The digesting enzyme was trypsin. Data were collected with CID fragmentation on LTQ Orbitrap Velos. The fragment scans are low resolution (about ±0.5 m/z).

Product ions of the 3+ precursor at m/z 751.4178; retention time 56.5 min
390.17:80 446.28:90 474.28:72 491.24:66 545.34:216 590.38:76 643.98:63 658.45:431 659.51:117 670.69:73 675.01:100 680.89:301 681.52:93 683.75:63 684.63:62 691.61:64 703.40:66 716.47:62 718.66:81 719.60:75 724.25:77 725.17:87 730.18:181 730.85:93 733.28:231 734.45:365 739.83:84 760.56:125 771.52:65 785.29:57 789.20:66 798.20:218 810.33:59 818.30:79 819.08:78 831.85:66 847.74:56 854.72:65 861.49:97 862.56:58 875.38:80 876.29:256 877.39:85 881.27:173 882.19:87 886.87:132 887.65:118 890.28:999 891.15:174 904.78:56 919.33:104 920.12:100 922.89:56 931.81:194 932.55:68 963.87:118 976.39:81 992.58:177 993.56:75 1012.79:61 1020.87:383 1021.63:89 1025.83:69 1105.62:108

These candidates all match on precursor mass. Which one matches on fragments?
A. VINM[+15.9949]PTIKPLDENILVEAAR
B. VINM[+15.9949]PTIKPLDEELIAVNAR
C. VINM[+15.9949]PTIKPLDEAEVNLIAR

VINM[+15.9949]PTIKPLDENILVEAAR, labeled A.

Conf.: very strong
Assignments:
y4 446.28
b4 474.28
y5 545.34
y6 658.45
y6 iso1 659.51
y18 3+ 680.89
y19 3+ 718.66
y13 2+ 734.45
y7 771.52
b7 785.29
b14 2+ 798.20
b15 2+ 854.72
y16 2+ 890.28
y17 2+ 963.87
b9-H2O 992.58
y18 2+ 1020.87
b10-H2O 1105.62